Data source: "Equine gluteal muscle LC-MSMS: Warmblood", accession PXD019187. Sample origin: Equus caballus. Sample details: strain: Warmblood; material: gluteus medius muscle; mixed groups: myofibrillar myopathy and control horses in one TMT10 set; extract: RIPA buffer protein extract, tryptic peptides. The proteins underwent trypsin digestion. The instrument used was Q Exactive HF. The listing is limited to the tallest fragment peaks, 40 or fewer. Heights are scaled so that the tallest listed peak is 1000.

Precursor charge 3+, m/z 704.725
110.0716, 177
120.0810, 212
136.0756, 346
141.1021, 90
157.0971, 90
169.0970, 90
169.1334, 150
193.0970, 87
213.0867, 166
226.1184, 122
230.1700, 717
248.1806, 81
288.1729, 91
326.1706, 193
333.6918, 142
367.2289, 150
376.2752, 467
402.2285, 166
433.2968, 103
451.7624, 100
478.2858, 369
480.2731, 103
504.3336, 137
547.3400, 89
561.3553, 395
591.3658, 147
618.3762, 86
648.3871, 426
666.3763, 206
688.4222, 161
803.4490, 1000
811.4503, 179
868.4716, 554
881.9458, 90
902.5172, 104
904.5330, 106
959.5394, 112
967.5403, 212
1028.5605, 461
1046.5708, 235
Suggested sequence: (tmt)-TFPLDVGSVVGYSGQK(tmt) 99%
Modifications: a TMT 6/10/11-plex tag on the N-terminus and a TMT 6/10/11-plex tag on K16; Theoretical neutral mass: 2111.1669 Da; Explained intensity: 72%; Bond coverage: 13 of 15; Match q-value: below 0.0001; Protein match: Prolyl endopeptidase (PREP, A0A9L0R1L6); Residues: 379-394; Precursor neutral mass: 2111.153 Da
What each peak is: 803.4490 b5; 230.1700 cleaved tag; 868.4716 y6; 376.2752 y1; 1028.5605 b8-H2O; 648.3871 y4; 561.3553 y3; 478.2858 b2; 136.0756 imm(Y); 1046.5708 b8; 120.0810 imm(F); 967.5403 y7; 326.1706 internal PLD; 811.4503 y5; 688.4222 b4; 504.3336 y2; 959.5394 b7; 902.5172 b6; 157.0971 internal VG; 547.3400 a3